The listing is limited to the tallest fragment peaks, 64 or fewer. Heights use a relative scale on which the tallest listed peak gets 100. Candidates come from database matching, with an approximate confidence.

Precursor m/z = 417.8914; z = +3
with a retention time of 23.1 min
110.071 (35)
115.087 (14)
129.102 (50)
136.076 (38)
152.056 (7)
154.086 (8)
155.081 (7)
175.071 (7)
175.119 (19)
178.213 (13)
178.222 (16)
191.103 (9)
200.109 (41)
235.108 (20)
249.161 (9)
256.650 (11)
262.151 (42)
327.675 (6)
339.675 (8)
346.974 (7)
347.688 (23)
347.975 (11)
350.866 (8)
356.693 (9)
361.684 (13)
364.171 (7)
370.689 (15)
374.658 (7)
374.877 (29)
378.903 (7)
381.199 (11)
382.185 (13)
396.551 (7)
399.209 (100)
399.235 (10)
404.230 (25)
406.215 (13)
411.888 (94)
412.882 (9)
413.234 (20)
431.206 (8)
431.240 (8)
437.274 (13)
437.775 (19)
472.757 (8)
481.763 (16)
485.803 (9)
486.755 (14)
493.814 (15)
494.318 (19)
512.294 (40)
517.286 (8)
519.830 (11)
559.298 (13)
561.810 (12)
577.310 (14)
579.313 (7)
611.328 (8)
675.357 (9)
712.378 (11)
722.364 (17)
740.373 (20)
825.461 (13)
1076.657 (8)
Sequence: EYRKYIHSR, confident
Modified residues: none | Theoretical neutral mass: 1250.6520 Da | Precursor error: +0.3 ppm | Bond coverage: 6 of 8 | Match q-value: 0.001 | Precursor neutral mass: 1250.652 Da
Peak identities:
  399.209 y3
  411.888 precursor-H2O 3+
  262.151 y2
  200.109 y3 2+
  512.294 y4
  136.076 imm(Y)
  110.071 imm(H)
  374.877 y8 3+
  740.373 b5
  175.119 y1
  722.364 b5-H2O
  370.689 b5 2+
  577.310 b4
  486.755 b7-H2O 2+
  382.185 y3-NH3
  559.298 b4-H2O
  361.684 b5-H2O 2+
  561.810 y8 2+
  381.199 y3-H2O
  256.650 y4 2+
  712.378 a5
  191.103 y3-H2O 2+
  675.357 y5
  431.206 b3-H2O
  611.328 internal YRKY

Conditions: The origin of the sample is Homo sapiens. These are peptides measured without any protease digest. MS instrument: Orbitrap Fusion Lumos | fragmentation: HCD.